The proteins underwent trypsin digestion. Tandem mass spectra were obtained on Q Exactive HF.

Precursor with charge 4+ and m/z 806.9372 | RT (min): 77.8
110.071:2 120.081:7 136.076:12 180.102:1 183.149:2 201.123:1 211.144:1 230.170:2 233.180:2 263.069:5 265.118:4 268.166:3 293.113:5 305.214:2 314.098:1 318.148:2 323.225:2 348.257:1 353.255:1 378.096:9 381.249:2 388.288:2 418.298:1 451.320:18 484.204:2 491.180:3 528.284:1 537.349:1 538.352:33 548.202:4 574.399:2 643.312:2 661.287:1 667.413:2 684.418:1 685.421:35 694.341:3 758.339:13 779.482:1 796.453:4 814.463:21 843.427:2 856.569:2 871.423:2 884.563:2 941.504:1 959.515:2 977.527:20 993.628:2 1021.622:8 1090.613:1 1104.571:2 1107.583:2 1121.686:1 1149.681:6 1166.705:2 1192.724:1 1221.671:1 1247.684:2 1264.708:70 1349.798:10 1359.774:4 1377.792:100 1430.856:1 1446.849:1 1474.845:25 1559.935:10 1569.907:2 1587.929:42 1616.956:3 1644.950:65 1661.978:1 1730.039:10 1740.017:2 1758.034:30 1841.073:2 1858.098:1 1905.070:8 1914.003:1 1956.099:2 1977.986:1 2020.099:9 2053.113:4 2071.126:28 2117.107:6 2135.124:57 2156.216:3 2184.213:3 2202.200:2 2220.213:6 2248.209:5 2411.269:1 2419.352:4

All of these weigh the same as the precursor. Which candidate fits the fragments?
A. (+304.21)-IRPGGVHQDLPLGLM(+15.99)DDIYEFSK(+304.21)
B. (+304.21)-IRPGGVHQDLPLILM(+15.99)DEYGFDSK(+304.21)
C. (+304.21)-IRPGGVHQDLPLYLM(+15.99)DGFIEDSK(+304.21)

A, sequence (+304.21)-IRPGGVHQDLPLGLM(+15.99)DDIYEFSK(+304.21). Ion matches (b and y): 22 for A, 11 for B and 11 for C.

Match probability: 0.98
Fragment annotation:
- 110.071: immonium H
- 120.081: immonium F
- 136.076: immonium Y
- 183.149: internal LP-CO
- 211.144: internal LP
- 263.069: internal M(+15.99)D
- 265.118: internal YE-CO
- 268.166: internal PLG
- 293.113: internal YE
- 305.214: tag ion
- 318.148: internal GLM(+15.99)
- 378.096: internal M(+15.99)DD
- 381.249: internal LPLG
- 418.298: b1
- 451.320: y1
- 491.180: internal LM(+15.99)DD
- 528.284: internal PLGLM(+15.99)
- 538.352: y2
- 574.399: b2
- 643.312: internal PLGLM(+15.99)D
- 667.413: y3-H2O
- 685.421: y3
- 796.453: y4-H2O
- 814.463: y4
- 856.569: a6
- 884.563: b6
- 959.515: y5-H2O
- 977.527: y5
- 993.628: a7
- 1021.622: b7
- 1090.613: y6
- 1121.686: a8
- 1149.681: b8
- 1247.684: b9-NH3
- 1264.708: b9
- 1349.798: a10
- 1359.774: b10-H2O
- 1377.792: b10
- 1446.849: a11
- 1474.845: b11
- 1559.935: a12
- 1569.907: b12-H2O
- 1587.929: b12
- 1616.956: a13
- 1644.950: b13
- 1730.039: a14
- 1740.017: b14-H2O
- 1758.034: b14
- 1841.073: b15-CH4SO
- 1905.070: b15
- 1956.099: b16-CH4SO
- 2020.099: b16
- 2071.126: b17-CH4SO
- 2117.107: b17-H2O
- 2135.124: b17
- 2184.213: b18-CH4SO
- 2220.213: a18
- 2248.209: b18
- 2411.269: b19